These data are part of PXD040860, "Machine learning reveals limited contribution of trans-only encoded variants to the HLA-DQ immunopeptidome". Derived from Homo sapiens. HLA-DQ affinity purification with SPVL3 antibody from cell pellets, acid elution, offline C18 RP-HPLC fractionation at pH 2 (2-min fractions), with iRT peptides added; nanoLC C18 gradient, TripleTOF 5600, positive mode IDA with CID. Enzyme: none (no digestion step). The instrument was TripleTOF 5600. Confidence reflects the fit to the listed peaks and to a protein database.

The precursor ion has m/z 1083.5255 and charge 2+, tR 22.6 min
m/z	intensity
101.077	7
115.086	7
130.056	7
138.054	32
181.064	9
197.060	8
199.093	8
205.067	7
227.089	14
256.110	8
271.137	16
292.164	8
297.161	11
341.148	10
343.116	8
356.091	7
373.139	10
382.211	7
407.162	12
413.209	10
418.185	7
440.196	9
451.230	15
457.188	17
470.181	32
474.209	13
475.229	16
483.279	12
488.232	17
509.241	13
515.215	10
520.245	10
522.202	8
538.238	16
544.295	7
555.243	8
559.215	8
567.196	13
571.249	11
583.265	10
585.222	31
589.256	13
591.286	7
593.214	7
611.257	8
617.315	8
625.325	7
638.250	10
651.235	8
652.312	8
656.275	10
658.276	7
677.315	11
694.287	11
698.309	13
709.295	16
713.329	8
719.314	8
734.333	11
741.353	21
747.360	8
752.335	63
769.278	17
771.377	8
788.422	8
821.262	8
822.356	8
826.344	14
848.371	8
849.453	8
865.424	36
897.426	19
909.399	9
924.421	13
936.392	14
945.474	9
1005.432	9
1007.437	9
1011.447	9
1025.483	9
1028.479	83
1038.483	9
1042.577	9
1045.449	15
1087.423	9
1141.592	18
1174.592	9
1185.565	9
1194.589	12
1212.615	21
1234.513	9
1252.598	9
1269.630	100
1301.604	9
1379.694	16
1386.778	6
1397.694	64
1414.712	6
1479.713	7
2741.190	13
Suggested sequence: APQEDDLQGAIYIYNGRADG (0.90)
Monoisotopic mass: 2165.0025 Da; Error: +15.7 ppm; Cleavages seen: 11 of 19; From protein: Integrin alpha-4 (ITGA4, P13612); Organism: Homo sapiens; Neutral mass: 2165.036 Da; Order not fixed by the main ion series: A1-Q3, E4-D6, G16-G20
Marked peaks: 1269.63 y12; 1028.48 y9; 1397.69 y13; 752.34 y7; 865.42 y8; 585.22 internal-PQEDD; 1212.62 y11; 897.43 b8; 1141.59 y10; 475.23 y5; 1379.69 y13-H2O; 936.39 b9-H2O; 698.31 internal-PQEDDL; 589.26 y6; 1194.59 y11-H2O; 297.16 b3; 734.33 y7-H2O; 571.25 y6-H2O; 656.28 b6; 638.25 b6-H2O; 373.14 internal-QED; 1301.60 b12; 1252.60 y12-NH3; 1025.48 b10; 1011.45 y9-NH3; 1007.44 b10-H2O; 848.37 y8-NH3; 747.36 y14-NH3^2; 1414.71 b13